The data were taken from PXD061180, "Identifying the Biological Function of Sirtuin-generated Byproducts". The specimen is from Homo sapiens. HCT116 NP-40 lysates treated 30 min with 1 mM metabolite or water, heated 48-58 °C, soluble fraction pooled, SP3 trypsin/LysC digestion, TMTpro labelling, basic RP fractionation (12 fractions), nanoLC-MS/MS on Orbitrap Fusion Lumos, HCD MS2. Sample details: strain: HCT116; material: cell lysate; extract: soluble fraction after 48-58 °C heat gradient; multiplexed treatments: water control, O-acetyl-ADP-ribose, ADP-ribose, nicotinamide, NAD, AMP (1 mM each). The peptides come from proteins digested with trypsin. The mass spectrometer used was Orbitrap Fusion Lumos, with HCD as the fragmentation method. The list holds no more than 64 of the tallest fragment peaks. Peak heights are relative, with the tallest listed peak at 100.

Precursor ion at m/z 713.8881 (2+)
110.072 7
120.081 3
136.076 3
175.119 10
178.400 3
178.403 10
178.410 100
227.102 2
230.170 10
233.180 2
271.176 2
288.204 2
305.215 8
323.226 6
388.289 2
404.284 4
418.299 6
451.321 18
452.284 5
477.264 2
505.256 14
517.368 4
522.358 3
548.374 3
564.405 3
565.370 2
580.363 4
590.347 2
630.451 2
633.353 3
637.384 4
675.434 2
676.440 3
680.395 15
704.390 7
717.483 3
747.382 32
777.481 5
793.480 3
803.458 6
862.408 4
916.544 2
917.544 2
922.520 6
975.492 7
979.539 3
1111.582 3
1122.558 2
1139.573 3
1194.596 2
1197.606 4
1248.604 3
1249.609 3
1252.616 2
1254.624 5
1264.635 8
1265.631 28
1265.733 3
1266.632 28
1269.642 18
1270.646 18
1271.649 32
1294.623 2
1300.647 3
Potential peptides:
1) [TMTpro]-FIDLEGC[Carbamidomethyl]IR (0.99)
Formula: C57[13C]7H104N14[15N]2O18S; Bond coverage: 8 of 8; From protein: Retinaldehyde dehydrogenase 3 (ALDH1A3, P47895); Organism: Homo sapiens; Observed mass: 1425.762 Da; Cleavage: one end was not made by the enzyme
Matched peaks: 175.119 = y1, 288.204 = y2, 505.256 = y4, 747.382 = y6, 862.408 = y7, 975.492 = y8, 452.284 = b1, 565.370 = b2, 680.395 = b3, 793.480 = b4, 922.520 = b5, 979.539 = b6, 1139.573 = b7, 271.176 = y2-NH3, 1111.582 = a7, 120.081 = Imm-F, 305.215 = whole tag